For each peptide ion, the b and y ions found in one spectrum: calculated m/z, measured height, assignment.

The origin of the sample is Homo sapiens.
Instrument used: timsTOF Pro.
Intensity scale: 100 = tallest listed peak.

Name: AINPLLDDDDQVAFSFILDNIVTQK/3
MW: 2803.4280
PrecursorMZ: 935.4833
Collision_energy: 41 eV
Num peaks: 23
299.171 100 b3
376.219 61 y3
475.287 64 y4
509.308 50 b5
522.308 61 y9(2+)
588.372 73 y5
595.843 97 y10(2+)
622.392 74 b6
639.359 64 y11(2+)
702.414 83 y6
712.893 86 y12(2+)
737.419 57 b7
817.441 92 y7
930.525 83 y8
1043.609 50 y9
1082.500 47 b10
1190.678 51 y10
1210.559 35 b11
1253.639 28 y22(2+)
1277.710 10 y11
1309.627 36 b12
1380.664 44 b13
1424.778 43 y12

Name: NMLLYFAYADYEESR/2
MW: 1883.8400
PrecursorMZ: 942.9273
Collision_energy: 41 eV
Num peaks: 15
246.091 64 b2
359.175 100 b3
472.259 71 b4
635.322 52 b5
683.299 45 y5
782.391 82 b6
798.326 19 y6
853.428 97 b7
869.364 69 y7
1032.427 23 y8
1103.464 44 y9
1250.532 40 y10
1413.596 69 y11
1526.680 40 y12
1639.764 50 y13

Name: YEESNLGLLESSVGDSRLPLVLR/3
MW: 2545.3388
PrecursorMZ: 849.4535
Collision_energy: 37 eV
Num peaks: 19
293.113 61 b2
422.156 58 b3
477.316 17 y8(2+)
509.188 56 b4
597.408 40 y5
699.907 50 y13(2+)
736.315 70 b6
764.428 100 y14(2+)
793.336 16 b7
820.970 96 y15(2+)
877.512 43 y16(2+)
906.023 70 y17(2+)
953.625 61 y8
962.565 50 y18(2+)
975.476 81 b18(2+)
1019.586 100 y19(2+)
1063.102 19 y20(2+)
1127.624 47 y21(2+)
1192.145 61 y22(2+)

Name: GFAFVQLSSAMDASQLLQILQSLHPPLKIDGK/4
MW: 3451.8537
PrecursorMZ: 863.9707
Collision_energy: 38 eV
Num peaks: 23
205.097 100 b2
276.134 35 b3
319.161 73 y3
423.203 14 b4
522.271 86 b5
650.330 80 b6
666.885 68 y12(2+)
723.427 20 y13(2+)
763.414 64 b7
770.477 51 y7
779.969 60 y14(2+)
843.999 56 y15(2+)
850.446 82 b8
867.530 95 y8
900.541 57 y16(2+)
937.478 38 b9
957.083 72 y17(2+)
1004.589 50 y9
1008.515 49 b10
1100.147 53 y20(2+)
1117.673 7 y10
1157.660 18 y21(2+)
1258.699 62 y23(2+)

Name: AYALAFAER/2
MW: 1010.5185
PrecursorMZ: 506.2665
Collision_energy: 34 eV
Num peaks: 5
419.229 86 b4
522.267 59 y4
593.304 100 y5
706.388 80 y6
777.425 86 y7

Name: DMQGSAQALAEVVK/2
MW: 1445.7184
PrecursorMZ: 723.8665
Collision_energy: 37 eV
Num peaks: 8
432.155 100 b4
545.329 86 y5
729.451 93 y7
789.320 99 b8
857.509 37 y8
928.546 59 y9
1015.578 63 y10
1072.600 72 y11

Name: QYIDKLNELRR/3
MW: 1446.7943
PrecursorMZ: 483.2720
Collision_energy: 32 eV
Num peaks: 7
400.741 93 y6(2+)
464.788 100 y7(2+)
522.301 84 y8(2+)
578.844 100 y9(2+)
687.390 52 y5
800.474 54 y6
928.569 38 y7

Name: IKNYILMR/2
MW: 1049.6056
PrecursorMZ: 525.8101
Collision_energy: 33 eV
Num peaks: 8
356.229 22 b3
419.243 25 y3
519.293 14 b4
532.328 21 y4
632.377 26 b5
695.391 13 y5
809.434 100 y6
937.529 33 y7

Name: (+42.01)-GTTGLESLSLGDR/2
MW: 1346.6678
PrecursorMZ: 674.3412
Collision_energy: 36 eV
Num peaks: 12
302.135 7 b3
347.167 64 y3
359.156 60 b4
460.251 71 y4
472.240 100 b5
547.283 39 y5
601.283 38 b6
660.367 64 y6
747.400 64 y7
876.442 55 y8
989.526 49 y9
1046.548 27 y10

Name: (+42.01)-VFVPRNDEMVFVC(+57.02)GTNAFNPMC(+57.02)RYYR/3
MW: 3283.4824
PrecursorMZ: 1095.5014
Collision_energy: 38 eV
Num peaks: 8
565.769 100 b9(2+)
999.489 97 b8
1063.495 44 b18(2+)
1077.987 57 y17(2+)
1130.530 98 b9
1143.507 98 y18(2+)
1169.043 8 b20(2+)
1306.582 60 y9